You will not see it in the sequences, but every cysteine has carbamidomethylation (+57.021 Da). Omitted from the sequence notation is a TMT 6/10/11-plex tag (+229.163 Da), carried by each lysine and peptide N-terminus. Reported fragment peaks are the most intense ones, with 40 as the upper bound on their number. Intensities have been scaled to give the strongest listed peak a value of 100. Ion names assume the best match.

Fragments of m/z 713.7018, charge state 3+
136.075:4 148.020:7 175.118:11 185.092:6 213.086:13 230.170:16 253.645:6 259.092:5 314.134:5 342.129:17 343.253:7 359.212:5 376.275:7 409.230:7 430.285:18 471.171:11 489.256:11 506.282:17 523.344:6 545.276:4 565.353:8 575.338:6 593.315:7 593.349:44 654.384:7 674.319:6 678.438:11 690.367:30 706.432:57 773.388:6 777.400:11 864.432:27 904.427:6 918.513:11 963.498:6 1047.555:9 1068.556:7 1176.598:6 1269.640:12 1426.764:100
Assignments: y1 +R at 175.118; y3 +PH at 409.230; y4 +P at 506.282; y4++ at 253.645; y5 +S at 593.315; y6 +P at 690.367; y7 +S at 777.400; y8 +S at 864.432; y9 +V at 963.498; b1 +I at 343.253; b2 +S at 430.285; b3 +Y at 593.349; b4 +I at 706.432; b6 +PD at 918.513; b7 +E at 1047.555; b8 +E at 1176.598; y4-NH3 at 489.256; b3-H2O at 575.338; a3 at 565.353; a4 at 678.438; internal SP at 185.092; internal PD at 213.086; internal EE at 259.092; internal PDE at 342.129; internal PDEE at 471.171; Y immonium at 136.075; whole tag at 230.170
Rank 1: ISYIPDEEVSSPSPPHR (99%)
Formula: C92[13C]4H148N23[15N]O31
Share of listed intensity explained: 68%
Taxon: Mus musculus
Neutral mass: 2138.084 Da

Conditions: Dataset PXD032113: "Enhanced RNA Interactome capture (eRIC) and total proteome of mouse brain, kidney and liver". The sample material stems from Mus musculus. Organ cryosections UV-crosslinked (254 nm) or not, lysed, poly(A) RNPs captured on LNA2.T beads and RNase-eluted; SP3 digestion, TMT10plex labelling, high-pH fractionation; nano-LC C18 on Orbitrap Fusion Lumos, positive DDA. The sample: strain: C57BL/6J; genotype: wild type. Proteins were proteolysed with trypsin. What were the spectra measured on? Orbitrap Fusion Lumos.